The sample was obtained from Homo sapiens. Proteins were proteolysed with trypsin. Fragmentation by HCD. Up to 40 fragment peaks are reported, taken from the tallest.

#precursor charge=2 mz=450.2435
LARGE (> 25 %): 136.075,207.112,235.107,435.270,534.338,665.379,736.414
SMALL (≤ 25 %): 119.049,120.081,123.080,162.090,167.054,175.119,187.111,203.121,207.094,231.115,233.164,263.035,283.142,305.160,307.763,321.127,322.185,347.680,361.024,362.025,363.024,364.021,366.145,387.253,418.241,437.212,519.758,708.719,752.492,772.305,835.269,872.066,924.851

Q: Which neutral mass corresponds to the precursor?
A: M = (m/z − 1.00728) × 2 = 898.472 Da.

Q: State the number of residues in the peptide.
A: Peptide length = 7 residues.

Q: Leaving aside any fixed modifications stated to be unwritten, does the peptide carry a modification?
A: No, none.

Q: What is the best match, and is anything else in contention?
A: YAMVLFR (high, 99%)

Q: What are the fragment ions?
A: 120.08 (imm F); 136.08 (imm Y); 175.12 (y1); 203.12 (int. MV-CO); 207.11 (a2); 231.12 (int. MV); 235.11 (b2); 305.16 (y2-NH3); 322.19 (y2); 366.15 (b3); 418.24 (y3-NH3); 435.27 (y3); 534.34 (y4); 665.38 (y5); 736.41 (y6)

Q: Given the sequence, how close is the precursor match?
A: The error is -1.2 ppm, given a calculated m/z of 450.2440.